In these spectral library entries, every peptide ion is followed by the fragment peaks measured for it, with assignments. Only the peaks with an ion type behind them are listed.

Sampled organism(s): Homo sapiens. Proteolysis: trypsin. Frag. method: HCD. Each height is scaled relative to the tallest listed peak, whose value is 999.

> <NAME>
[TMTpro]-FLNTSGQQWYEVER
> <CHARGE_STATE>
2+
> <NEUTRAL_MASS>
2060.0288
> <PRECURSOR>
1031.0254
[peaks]
112.087 = 149 [immonium R-NH3]
120.081 = 203 [immonium F]
136.076 = 194 [immonium Y]
158.092 = 147 [y1-NH3]
159.091 = 228 [immonium W]
175.119 = 999 [y1]
287.134 = 88 [y2-NH3]
293.113 = 123 [internal YE]
304.161 = 115 [y2]
305.216 = 461 [whole tag]
403.230 = 316 [y3]
424.289 = 494 [a1]
452.284 = 736 [b1]
479.193 = 88 [internal WYE]
532.273 = 148 [y4]
565.367 = 321 [b2]
651.419 = 92 [a3]
679.408 = 295 [b3]
695.335 = 224 [y5]
780.457 = 176 [b4]
867.490 = 142 [b5]
881.415 = 182 [y6]
924.511 = 125 [b6]
1009.479 = 180 [y7]
1022.512 = 196 [parent-NH3++]
1052.572 = 146 [b7]
1180.630 = 251 [b8]
1281.588 = 263 [y10]
1382.632 = 305 [y11]
1479.650 = 103 [y12-NH3]
1496.669 = 418 [y12]
1609.757 = 403 [y13]
How sure: secure, 99%

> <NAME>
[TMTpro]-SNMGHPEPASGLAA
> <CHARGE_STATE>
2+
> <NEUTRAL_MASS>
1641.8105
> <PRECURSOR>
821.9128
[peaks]
110.071 = 615 [immonium H]
141.102 = 95 [internal PA-CO]
169.097 = 135 [internal PA]
199.107 = 91 [internal PE-CO]
227.102 = 340 [internal PE]
235.119 = 52 [internal HP]
238.118 = 68 [internal PAS-H2O]
256.129 = 204 [internal PAS]
258.145 = 129 [internal SGL]
305.216 = 103 [whole tag]
313.151 = 260 [internal PASG]
324.154 = 162 [internal PEP]
329.182 = 100 [internal ASGL]
392.248 = 94 [b1]
395.193 = 111 [internal PEPA]
426.235 = 206 [internal PASGL]
482.224 = 54 [internal PEPAS]
497.272 = 114 [internal PASGLA]
506.289 = 160 [b2]
529.257 = 784 [b7++]
539.246 = 69 [internal PEPASG]
577.785 = 123 [b8++]
586.317 = 308 [y7]
609.336 = 57 [a3]
613.302 = 184 [b9++]
637.330 = 247 [b3]
647.814 = 145 [b10-H2O++]
676.321 = 154 [b11-H2O++]
685.328 = 182 [b11++]
694.352 = 939 [b4]
741.870 = 143 [b12++]
794.401 = 61 [y9-H2O]
803.415 = 644 [a5]
812.415 = 108 [y9]
831.411 = 999 [b5]
1029.511 = 162 [a7]
1057.505 = 267 [b7]
1482.733 = 58 [b12]
How sure: secure, 99%

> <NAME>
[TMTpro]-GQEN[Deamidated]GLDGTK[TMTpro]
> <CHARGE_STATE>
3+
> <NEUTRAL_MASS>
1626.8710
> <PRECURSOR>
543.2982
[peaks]
145.061 = 182 [internal N[Deamidated]G-CO]
173.056 = 81 [internal N[Deamidated]G]
229.118 = 68 [internal LD]
267.683 = 42 [y2-H2O++]
276.689 = 48 [y2++]
286.140 = 56 [internal N[Deamidated]GL]
296.194 = 148 [y3-H2O++]
305.216 = 209 [whole tag]
353.709 = 58 [y4-H2O++]
362.239 = 351 [b1]
401.167 = 50 [internal N[Deamidated]GLD]
419.259 = 153 [y5++]
451.322 = 999 [y1]
462.302 = 133 [a2]
490.297 = 528 [b2]
552.370 = 171 [y2]
591.339 = 83 [a3]
591.383 = 133 [y3-H2O]
602.313 = 78 [b3-NH3]
609.391 = 461 [y3]
619.339 = 561 [b3]
706.408 = 236 [y4-H2O]
724.418 = 367 [y4]
734.361 = 164 [b4]
763.392 = 224 [a5]
773.375 = 89 [b5-H2O]
774.363 = 88 [b5-NH3]
791.387 = 904 [b5]
876.477 = 54 [a6]
904.469 = 45 [b6]
How sure: secure, 99%

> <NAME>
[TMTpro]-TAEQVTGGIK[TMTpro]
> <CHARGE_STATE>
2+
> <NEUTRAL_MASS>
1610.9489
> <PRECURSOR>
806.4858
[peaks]
305.216 = 279 [whole tag]
329.146 = 50 [internal AEQ]
378.270 = 78 [a1]
406.263 = 364 [b1]
449.309 = 96 [a2]
451.322 = 857 [y1]
459.291 = 72 [b2-H2O]
477.301 = 291 [b2]
564.404 = 152 [y2]
578.349 = 110 [a3]
606.343 = 620 [b3]
621.427 = 240 [y3]
678.448 = 606 [y4]
706.407 = 183 [a4]
734.402 = 999 [b4]
779.495 = 746 [y5]
797.478 = 42 [parent-H2O++]
833.470 = 723 [b5]
878.567 = 334 [y6]
916.508 = 100 [b6-H2O]
934.518 = 356 [b6]
973.521 = 73 [b7-H2O]
988.621 = 47 [y7-H2O]
989.603 = 83 [y7-NH3]
991.537 = 194 [b7]
1006.626 = 143 [y7]
1048.561 = 380 [b8]
1133.650 = 85 [a9]
1135.664 = 109 [y8]
1161.645 = 229 [b9]
1206.694 = 130 [y9]
How sure: secure, 99%

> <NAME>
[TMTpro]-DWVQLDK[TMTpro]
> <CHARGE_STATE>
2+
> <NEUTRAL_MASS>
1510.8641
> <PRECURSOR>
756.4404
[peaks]
159.091 = 90 [immonium W]
305.215 = 418 [whole tag]
420.242 = 999 [b1]
451.321 = 914 [y1]
566.349 = 345 [y2]
578.328 = 189 [a2]
606.321 = 571 [b2]
677.395 = 174 [a3]
679.431 = 406 [y3]
705.389 = 589 [b3]
789.478 = 87 [y4-H2O]
790.471 = 154 [y4-NH3]
805.457 = 115 [a4]
807.491 = 360 [y4]
833.447 = 546 [b4]
906.560 = 160 [y5]
946.536 = 200 [b5]
1061.556 = 429 [b6]
1092.636 = 230 [y6]
How sure: secure, 99%